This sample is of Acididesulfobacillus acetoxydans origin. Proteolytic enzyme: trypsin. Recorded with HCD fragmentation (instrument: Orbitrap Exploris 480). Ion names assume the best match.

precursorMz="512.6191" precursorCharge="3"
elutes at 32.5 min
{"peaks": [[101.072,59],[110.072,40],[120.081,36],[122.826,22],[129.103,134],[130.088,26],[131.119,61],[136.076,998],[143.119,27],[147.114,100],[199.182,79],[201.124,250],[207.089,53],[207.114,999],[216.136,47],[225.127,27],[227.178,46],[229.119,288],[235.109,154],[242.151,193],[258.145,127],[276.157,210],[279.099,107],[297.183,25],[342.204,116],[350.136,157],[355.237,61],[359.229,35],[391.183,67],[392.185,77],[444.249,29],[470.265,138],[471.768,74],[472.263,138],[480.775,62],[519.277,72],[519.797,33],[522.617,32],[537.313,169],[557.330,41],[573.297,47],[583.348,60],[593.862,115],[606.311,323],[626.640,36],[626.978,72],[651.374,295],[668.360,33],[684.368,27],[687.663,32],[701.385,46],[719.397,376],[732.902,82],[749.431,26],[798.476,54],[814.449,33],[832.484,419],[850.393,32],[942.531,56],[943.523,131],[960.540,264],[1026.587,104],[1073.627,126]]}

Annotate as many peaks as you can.
mz,ion
147.114,y1 +K
276.157,y2 +E
391.183,y3 +D
519.277,y4 +K
606.311,y5 +S
719.397,y6 +I
832.484,y7 +I
960.540,y8 +Q
480.775,y8²⁺
1073.627,y9 +L
537.313,y9²⁺
593.862,y10²⁺ +L
651.374,y11²⁺ +D
732.902,y12²⁺ +Y
235.109,b2 +AY
350.136,b3 +D
129.103,y1-H2O
130.088,y1-NH3
258.145,y2-H2O
701.385,y6-H2O
942.531,y8-H2O
943.523,y8-NH3
471.768,y8-H2O²⁺
472.263,y8-NH3²⁺
207.114,a2
199.182,LL-CO internal
201.124,IS internal
216.136,SK internal
227.178,LL internal
229.119,DL internal
242.151,LQ internal
279.099,YD internal
342.204,DLL internal
355.237,LLQ internal
392.185,YDL internal
444.249,ISKD internal
470.265,DLLQ internal
101.072,Imm-Q
136.076,Imm-Y

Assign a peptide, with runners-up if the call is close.
AYDLLQIISKDEK 0.99